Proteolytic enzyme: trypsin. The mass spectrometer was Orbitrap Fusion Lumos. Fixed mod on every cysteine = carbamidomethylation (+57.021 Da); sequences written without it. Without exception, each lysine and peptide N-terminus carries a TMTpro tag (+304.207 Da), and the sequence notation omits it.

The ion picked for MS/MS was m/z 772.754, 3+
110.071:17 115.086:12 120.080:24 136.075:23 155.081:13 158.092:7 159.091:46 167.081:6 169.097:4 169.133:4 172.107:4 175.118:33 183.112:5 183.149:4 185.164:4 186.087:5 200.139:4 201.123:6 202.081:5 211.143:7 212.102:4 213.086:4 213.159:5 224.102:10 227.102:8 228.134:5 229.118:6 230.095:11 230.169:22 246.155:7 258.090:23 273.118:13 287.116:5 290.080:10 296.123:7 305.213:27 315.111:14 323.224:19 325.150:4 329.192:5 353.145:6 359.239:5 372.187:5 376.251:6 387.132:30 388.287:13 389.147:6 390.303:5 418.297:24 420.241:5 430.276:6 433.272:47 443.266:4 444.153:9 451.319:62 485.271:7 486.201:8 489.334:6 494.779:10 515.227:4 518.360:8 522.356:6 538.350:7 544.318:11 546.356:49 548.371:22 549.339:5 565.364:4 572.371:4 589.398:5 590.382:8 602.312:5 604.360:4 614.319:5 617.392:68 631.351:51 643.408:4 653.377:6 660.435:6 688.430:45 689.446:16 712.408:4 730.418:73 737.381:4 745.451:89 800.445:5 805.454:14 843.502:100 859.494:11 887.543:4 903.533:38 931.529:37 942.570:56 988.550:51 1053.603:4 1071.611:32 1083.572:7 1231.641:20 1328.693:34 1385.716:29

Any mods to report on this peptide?
No modification to report.

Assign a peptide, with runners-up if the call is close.
#1 QLAAGWGPCEVLVSNALAR (confidence 0.99)

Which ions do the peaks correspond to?
175.118 y1 +R; 246.155 y2 +A; 359.239 y3 +L; 430.276 y4 +A; 544.318 y5 +N; 631.351 y6 +S; 730.418 y7 +V; 843.502 y8 +L; 942.570 y9 +V; 1071.611 y10 +E; 1231.641 y11 +C; 1328.693 y12 +P; 1385.716 y13 +G; 433.272 b1 +Q; 546.356 b2 +L; 617.392 b3 +A; 688.430 b4 +A; 745.451 b5 +G; 931.529 b6 +W; 988.550 b7 +G; 158.092 y1-NH3; 614.319 y6-NH3; 712.408 y7-H2O; 1053.603 y10-H2O; 518.360 a2; 589.398 a3; 660.435 a4; 903.533 a6; 155.081 internal-GP; 185.164 internal-VL-CO; 186.087 internal-NA; 201.123 internal-EV-CO; 202.081 internal-SN; 213.159 internal-VL; 229.118 internal-EV; 230.095 internal-PC-CO; 258.090 internal-PC; 273.118 internal-SNA; 290.080 internal-CE; 315.111 internal-GPC; 372.187 internal-VSNA; 387.132 internal-PCE; 389.147 internal-CEV; 444.153 internal-GPCE; 486.201 internal-PCEV; 159.091 imm. W; 305.213 intact tag

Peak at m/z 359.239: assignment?
m/z: 359.239 | Ion: y3 | Description: the last 3 residues (LAR), charge 1+

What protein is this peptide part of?
Lysosomal alpha-mannosidase (Man2b1, O09159), residues 464 to 482.

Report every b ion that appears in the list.
b1, b2, b3, b4, b5, b6 and b7.

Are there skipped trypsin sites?
No missed sites.